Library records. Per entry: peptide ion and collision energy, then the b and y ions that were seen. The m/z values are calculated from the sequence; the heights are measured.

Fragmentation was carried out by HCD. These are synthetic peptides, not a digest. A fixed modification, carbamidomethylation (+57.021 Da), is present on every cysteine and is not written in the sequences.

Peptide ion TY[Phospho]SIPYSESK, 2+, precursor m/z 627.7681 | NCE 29
147.113[3] = y1
234.145[7] = y2
345.085[26] = b2
355.671[1] = y6^2+
363.187[2] = y3
432.117[33] = b3
450.219[6] = y4
545.201[10] = b4
613.283[4] = y5
710.336[100] = y6
823.420[6] = y7
910.452[26] = y8
1153.481[5] = y9

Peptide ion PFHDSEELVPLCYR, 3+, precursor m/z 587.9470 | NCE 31
175.119[2] = y1
338.182[2] = y2
354.679[33] = y5^2+
357.148[2] = b6^2+
382.187[3] = b3
404.213[2] = y6^2+
421.669[13] = b7^2+
478.211[9] = b8^2+
497.214[3] = b4
498.213[11] = y3
584.246[2] = b5
611.297[10] = y4
708.350[100] = y5
713.289[4] = b6
807.418[5] = y6
842.332[34] = b7
920.502[2] = y7
955.416[33] = b8
1054.484[5] = b9

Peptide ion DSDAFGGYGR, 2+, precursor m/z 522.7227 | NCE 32
175.119[4] = y1
203.066[15] = b2
232.140[4] = y2
318.093[44] = b3
328.661[3] = y6^2+
389.130[16] = b4
395.204[3] = y3
452.225[13] = y4
509.247[100] = y5
536.199[1] = b5
656.315[75] = y6
727.352[28] = y7
842.379[18] = y8

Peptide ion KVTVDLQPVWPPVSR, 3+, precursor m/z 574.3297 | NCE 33
175.119[10] = y1
228.171[2] = b2
229.640[4] = y4^2+
262.151[1] = y2
278.166[25] = y5^2+
328.703[3] = b6^2+
329.218[1] = b3
371.206[4] = y6^2+
392.732[5] = b7^2+
428.287[4] = b4
441.258[6] = b8^2+
458.272[30] = y4
469.266[4] = y8^2+
543.314[23] = b5
555.325[100] = y5
583.832[3] = b10^2+
656.398[15] = b6
741.404[75] = y6
784.456[51] = b7
840.473[6] = y7
881.509[2] = b8
937.525[31] = y8
980.578[14] = b9
1166.657[2] = b10

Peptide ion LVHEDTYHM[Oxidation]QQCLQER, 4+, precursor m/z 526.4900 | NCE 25
175.119[6] = y1
213.160[2] = b2
216.614[1] = y3^2+
273.156[5] = y4^2+
304.162[23] = y2
350.219[2] = b3
353.171[5] = y5^2+
424.189[13] = b10^3+
432.220[100] = y3
466.875[36] = b11^3+
498.233[2] = b8^2+
520.219[18] = b12^3+
545.304[48] = y4
571.750[5] = b9^2+
623.277[1] = y9^2+
630.933[6] = y14^3+
635.780[37] = b10^2+
663.956[2] = y15^3+
699.809[62] = b11^2+
705.335[26] = y5
779.824[48] = b12^2+
836.366[2] = b13^2+

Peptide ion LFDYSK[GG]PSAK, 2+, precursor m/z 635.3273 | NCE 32
147.113[7] = y1
218.150[6] = y2
261.160[22] = b2
305.182[5] = y3
366.206[1] = y6^2+
376.187[29] = b3
402.235[93] = y4
447.738[6] = y7^2+
505.251[2] = y8^2+
578.785[5] = y9^2+
644.373[19] = y5
731.405[43] = y6
868.420[1] = b6
894.468[41] = y7
1009.495[100] = y8
1156.563[16] = y9

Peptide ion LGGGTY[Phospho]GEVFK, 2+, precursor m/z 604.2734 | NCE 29
147.113[18] = y1
171.113[27] = b2
228.134[14] = b3
285.156[4] = b4
294.181[26] = y2
386.203[1] = b5
393.250[11] = y3
462.199[30] = y7^2+
490.710[37] = y8^2+
519.221[30] = y9^2+
522.292[3] = y4
547.731[34] = y10^2+
579.314[22] = y5
815.297[4] = b8
822.343[36] = y6
914.366[4] = b9
923.391[21] = y7
980.412[27] = y8
1037.434[41] = y9
1061.434[3] = b10
1094.455[100] = y10

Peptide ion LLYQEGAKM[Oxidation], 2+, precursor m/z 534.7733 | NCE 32
166.053[14] = y1
227.175[55] = b2
294.148[31] = y2
340.158[5] = y6^2+
365.185[8] = y3
390.239[4] = b3
421.689[13] = y7^2+
422.207[39] = y4
518.297[2] = b4
551.249[51] = y5
679.308[26] = y6
842.371[100] = y7
955.455[18] = y8

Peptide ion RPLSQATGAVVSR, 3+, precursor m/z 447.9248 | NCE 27
175.119[6] = y1
230.648[7] = y4^2+
254.161[6] = b2
262.151[16] = y2
291.672[5] = b5^2+
327.190[13] = b6^2+
345.201[7] = y7^2+
361.219[61] = y3
367.245[10] = b3
377.714[12] = b7^2+
406.225[6] = b8^2+
441.743[6] = b9^2+
454.277[10] = b4
460.288[54] = y4
531.325[33] = y5
582.336[48] = b5
588.346[100] = y6
653.373[48] = b6
689.394[35] = y7
754.421[10] = b7
760.431[11] = y8
811.442[16] = b8
882.479[16] = b9